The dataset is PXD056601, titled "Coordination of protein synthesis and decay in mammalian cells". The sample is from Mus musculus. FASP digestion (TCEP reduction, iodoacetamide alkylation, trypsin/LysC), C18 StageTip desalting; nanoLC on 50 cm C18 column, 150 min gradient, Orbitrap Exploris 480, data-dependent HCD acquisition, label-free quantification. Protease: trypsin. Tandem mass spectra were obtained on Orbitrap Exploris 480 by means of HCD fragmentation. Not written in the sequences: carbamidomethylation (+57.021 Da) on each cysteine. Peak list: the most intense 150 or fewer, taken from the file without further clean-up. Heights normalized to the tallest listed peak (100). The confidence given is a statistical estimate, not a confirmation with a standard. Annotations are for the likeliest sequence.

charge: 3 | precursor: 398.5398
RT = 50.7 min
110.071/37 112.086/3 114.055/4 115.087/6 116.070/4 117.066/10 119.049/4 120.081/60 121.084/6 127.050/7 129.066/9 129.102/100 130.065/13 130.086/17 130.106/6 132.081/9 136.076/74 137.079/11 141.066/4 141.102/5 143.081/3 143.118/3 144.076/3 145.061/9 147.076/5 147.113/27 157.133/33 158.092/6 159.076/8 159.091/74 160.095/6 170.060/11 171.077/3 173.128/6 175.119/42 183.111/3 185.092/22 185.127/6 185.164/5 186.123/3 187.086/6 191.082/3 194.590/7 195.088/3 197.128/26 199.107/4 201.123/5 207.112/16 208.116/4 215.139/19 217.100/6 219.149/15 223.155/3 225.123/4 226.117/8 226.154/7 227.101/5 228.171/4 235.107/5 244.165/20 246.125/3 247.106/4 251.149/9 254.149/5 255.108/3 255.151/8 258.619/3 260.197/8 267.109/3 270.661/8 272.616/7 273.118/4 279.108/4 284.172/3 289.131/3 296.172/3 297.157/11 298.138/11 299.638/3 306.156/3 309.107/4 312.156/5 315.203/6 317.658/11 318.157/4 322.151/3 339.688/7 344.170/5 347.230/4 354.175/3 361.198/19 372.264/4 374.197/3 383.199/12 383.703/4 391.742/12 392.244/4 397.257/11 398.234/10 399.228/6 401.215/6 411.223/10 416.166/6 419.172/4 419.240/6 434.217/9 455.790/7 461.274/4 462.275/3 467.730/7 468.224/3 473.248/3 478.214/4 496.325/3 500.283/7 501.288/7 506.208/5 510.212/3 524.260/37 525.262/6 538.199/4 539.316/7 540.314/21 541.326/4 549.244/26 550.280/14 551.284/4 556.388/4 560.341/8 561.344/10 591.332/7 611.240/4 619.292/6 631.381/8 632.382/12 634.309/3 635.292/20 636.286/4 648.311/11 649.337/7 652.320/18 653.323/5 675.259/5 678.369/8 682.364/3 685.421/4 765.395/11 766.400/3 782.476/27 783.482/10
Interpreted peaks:
y1 +K 147.113
y2 +L 260.197
y5 +GHH 591.332
y5^2 296.172
y6 +S 678.369
y6^2 339.688
y7 +S 765.395
y7^2 383.199
b9^2 524.260
y1-18 129.102
y1-17 130.086
y7-18^2 374.197
y8-17^2 467.730
b2-18 225.123
a2 215.139
a3 401.215
imm H 110.071
imm W 159.091
y1-18+i 130.106
imm W+i 160.095
y7^2+i 383.703
y7+i 766.400
Peptide call: ELWSSGHHLK (very high)
Elemental formula: C54H80N16O15 | Mass error: -1.1 ppm | From protein: WD repeat-containing protein 55 (Wdr55, Q9CX97) | Position in protein: 77-86 | Order not shown by the fragments: E1-W3, G6-H8